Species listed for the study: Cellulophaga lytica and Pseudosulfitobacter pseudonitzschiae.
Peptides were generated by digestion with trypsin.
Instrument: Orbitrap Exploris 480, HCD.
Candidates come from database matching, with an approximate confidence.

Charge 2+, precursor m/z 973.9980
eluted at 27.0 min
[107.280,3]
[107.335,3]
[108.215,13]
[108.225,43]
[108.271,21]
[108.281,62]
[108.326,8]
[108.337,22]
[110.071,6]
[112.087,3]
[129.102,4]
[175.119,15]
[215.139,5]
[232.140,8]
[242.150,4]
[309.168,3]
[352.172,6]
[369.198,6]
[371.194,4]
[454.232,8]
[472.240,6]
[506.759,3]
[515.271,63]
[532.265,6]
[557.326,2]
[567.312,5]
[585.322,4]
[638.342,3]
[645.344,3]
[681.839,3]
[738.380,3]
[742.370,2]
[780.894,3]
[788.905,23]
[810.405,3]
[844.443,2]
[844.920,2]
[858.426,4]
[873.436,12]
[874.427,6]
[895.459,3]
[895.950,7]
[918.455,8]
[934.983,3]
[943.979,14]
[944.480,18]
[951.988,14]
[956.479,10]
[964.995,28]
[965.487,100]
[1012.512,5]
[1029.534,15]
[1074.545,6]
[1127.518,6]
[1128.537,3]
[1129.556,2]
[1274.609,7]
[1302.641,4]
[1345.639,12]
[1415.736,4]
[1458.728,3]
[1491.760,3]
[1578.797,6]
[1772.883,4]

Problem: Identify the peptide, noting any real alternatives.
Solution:
- AGIETIAFDRGGNLYHGR - 99%

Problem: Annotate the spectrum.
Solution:
mz,ion
965.49,prec-NH3++
515.27,y9++
965.00,prec-H2O++
788.91,y14++
1029.53,y9
175.12,y1
1345.64,y12-NH3
873.44,y8
454.23,b5-H2O
918.46,b9
232.14,y2
1274.61,y11-NH3
1074.55,b10
369.20,y3
110.07,immonium H
352.17,y3-NH3
1578.80,b15
532.27,y4
472.24,b5
1127.52,y10-NH3
567.31,b6-H2O
1012.51,y9-NH3
215.14,int. TI
1415.74,b14
858.43,b16++
371.19,b4
1772.88,b17
242.15,b3
1302.64,b13
585.32,b6
738.38,y13++
1458.73,y13-NH3
645.34,y5
638.34,b7-H2O
780.89,b15-H2O++
681.84,y12++
506.76,y9-NH3++
112.09,immonium R-NH3
557.33,a6
844.92,y15-NH3++
742.37,y6-NH3

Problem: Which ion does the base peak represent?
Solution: It is prec-NH3++ at m/z 965.487: the whole peptide after loss of ammonia.

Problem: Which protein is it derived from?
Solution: Large ribosomal subunit protein uL18 (rplR, F0RF08, Cellulophaga lytica), residues 85 to 102.

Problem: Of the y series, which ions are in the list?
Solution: y1, y2, y3, y4, y5, y8, y9, y12, y13 and y14.

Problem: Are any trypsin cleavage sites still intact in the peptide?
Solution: Missed after R10; count 1.